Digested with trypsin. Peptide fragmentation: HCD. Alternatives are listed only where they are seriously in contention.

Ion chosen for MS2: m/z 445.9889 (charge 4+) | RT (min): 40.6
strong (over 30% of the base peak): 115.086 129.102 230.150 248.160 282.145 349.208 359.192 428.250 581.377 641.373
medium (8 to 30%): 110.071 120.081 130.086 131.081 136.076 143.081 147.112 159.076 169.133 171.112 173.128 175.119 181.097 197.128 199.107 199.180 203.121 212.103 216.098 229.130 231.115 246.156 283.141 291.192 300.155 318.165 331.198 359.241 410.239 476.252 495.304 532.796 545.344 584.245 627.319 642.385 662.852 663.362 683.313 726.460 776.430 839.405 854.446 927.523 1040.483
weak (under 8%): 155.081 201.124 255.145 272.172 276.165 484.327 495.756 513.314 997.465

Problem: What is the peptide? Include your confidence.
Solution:
- AASAGVPYHGEVPVSLAR, high

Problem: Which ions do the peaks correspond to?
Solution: Imm-H (110.071) | a2 (115.086) | Imm-Y (136.076) | b2 (143.081) | y1 (175.119) | b3-18 (212.103) | SAG internal (216.098) | y2-17 (229.130) | y2 (246.156) | b4-18 (283.141) | y3 (359.241) | y10^2+ (532.796) | y5 (545.344) | PYHGE internal (584.245) | y6 (642.385) | y12^2+ (662.852) | PYHGEV internal (683.313) | y9 (927.523) | b11 (1040.483)